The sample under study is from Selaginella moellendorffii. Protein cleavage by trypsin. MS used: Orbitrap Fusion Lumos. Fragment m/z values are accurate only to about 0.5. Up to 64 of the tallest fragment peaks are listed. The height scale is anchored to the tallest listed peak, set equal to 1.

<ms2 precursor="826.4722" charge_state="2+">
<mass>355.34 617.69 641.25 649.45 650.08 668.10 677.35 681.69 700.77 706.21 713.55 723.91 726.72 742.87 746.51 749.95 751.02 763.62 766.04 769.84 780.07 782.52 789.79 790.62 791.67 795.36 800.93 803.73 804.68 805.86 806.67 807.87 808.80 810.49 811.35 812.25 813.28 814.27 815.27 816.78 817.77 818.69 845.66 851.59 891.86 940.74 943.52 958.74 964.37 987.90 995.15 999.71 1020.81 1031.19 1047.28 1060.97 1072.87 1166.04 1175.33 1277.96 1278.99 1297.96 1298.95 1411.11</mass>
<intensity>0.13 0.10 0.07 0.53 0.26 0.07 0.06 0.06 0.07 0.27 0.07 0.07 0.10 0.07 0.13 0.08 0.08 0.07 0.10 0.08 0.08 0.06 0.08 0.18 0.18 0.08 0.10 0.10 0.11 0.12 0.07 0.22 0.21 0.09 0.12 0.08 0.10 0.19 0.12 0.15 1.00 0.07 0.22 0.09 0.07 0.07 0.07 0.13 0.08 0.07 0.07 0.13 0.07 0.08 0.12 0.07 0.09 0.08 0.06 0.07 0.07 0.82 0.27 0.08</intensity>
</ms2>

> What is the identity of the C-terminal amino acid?
R, that is, arginine.

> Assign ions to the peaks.
355.34  b3
617.69  y5
649.45  y11(2+)
677.35  b6-NH3
706.21  y12(2+)
746.51  y6
790.62  b7-NH3
807.87  b7
817.77  parent-H2O(2+)
845.66  y7
940.74  y8-H2O
958.74  y8
1072.87  y9
1297.96  y11
1298.95  y11 iso1
1411.11  y12

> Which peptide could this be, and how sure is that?
- QLLPQNIVESELLR, probability 99%

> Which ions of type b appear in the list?
b3 and b7.

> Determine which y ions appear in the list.
y5, y6, y7, y8, y9, y11 and y12.

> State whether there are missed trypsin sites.
The peptide contains none.

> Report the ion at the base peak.
The m/z 817.77 peak is parent-H2O(2+), meaning the whole peptide after loss of water.